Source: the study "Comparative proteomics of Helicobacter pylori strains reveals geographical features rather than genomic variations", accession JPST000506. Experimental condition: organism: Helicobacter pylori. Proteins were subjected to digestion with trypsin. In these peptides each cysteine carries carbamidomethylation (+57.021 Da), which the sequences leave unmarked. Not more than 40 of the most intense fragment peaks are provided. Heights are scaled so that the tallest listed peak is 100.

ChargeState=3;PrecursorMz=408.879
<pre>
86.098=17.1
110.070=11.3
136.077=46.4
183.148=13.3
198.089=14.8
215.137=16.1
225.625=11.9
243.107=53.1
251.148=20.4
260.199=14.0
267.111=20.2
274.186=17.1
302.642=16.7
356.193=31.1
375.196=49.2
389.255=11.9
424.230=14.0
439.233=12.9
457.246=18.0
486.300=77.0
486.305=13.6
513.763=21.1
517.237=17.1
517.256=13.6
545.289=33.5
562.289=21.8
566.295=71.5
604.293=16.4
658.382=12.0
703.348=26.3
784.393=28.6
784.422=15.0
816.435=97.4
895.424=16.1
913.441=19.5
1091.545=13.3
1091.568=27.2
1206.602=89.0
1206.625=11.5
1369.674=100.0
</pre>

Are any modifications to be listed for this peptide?
None.

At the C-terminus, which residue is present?
K, that is, lysine.

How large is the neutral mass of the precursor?
1223.615 Da, which is the difference m/z − 1.00728 multiplied by 3.

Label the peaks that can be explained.
y_2 +IK 260.20
y_7 784.39
y_8 +E 913.44
y_9²⁺ +L 513.76
y_10²⁺ +P 562.29
y_10³⁺ 375.20
y_5-NH3 566.30
y_8-H2O 895.42
immonium H 110.07

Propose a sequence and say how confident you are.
{"TPLESNGHEIK": 0.99}